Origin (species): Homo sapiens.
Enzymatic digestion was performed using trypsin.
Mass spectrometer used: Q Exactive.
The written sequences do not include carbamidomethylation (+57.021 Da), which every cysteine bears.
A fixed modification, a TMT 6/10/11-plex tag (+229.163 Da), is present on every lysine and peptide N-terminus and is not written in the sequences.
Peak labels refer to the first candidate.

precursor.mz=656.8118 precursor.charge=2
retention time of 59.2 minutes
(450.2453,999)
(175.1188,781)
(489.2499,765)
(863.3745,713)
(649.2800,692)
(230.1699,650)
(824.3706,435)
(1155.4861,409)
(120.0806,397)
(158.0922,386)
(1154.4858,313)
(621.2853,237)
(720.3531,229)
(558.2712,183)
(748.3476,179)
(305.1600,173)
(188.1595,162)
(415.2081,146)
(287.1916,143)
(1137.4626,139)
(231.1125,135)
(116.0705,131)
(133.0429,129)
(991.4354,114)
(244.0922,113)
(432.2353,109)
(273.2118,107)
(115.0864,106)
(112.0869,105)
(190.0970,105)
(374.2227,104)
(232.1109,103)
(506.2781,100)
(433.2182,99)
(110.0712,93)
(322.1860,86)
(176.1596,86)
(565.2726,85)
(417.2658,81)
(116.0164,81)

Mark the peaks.
175.12: y1 +R, 322.19: y2 +F, 450.25: y3 +Q, 565.27: y4 +D, 824.37: y6 +CV, 287.19: b1 +G, 374.22: b2 +S, 489.25: b3 +D, 649.28: b4 +C, 748.35: b5 +V, 863.37: b6 +D, 991.44: b7 +Q, 158.09: y1-17, 305.16: y2-17, 432.24: y3-18, 433.22: y3-17, 621.29: a4, 720.35: a5, 244.09: int. DQ, 112.09: immonium R-17, 120.08: immonium F, 133.04: immonium C(cam), 230.17: tag ion

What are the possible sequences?
1) GSDCVDQFR - confident

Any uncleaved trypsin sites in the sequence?
Missed cleavages: none.

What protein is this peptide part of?
Mitochondrial intermembrane space import and assembly protein 40 (CHCHD4, Q8N4Q1), residues 84 to 92.